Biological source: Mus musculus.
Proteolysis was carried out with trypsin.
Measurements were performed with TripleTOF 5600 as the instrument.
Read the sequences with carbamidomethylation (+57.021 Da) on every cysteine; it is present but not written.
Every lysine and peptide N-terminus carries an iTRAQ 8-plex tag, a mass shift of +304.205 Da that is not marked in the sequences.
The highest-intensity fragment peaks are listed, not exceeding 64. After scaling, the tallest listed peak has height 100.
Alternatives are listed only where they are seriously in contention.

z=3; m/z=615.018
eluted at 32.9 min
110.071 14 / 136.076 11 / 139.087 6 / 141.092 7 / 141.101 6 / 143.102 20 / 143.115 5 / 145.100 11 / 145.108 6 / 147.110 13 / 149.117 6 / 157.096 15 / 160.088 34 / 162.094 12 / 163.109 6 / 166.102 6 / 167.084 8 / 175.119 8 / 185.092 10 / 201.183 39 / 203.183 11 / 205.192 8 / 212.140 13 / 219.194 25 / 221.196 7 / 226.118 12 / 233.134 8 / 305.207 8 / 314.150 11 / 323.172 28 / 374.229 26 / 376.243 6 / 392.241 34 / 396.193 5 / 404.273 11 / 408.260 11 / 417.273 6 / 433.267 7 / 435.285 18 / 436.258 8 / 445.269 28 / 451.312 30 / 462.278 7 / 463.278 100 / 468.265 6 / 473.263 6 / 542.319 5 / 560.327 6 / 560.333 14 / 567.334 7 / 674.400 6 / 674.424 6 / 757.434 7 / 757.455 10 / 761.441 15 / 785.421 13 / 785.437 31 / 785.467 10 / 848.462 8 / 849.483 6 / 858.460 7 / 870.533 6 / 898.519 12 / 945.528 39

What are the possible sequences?
SAPPQLPSFYK
Confidence: secure, 99%

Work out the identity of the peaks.
Y immonium at 136.076; cleaved tag at 305.207; b_1 at 392.241; a_2 at 435.285; b_2-H2O at 445.269; y_1 at 451.312; b_2 at 463.278; y_5²⁺ at 473.263; b_3-H2O at 542.319; b_3 at 560.333; y_3 at 761.441; b_5 at 785.437; y_4 at 848.462; b_6 at 898.519; y_5 at 945.528

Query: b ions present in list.
b1, b2, b3, b5 and b6.

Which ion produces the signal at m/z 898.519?
For m/z 898.519, the assignment is b_6: the first 6 residues (SAPPQL), charge 1+.

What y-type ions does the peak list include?
y1, y3, y4 and y5.

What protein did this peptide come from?
ATP-dependent RNA helicase DDX42 (Ddx42, Q810A7), residues 51 to 61.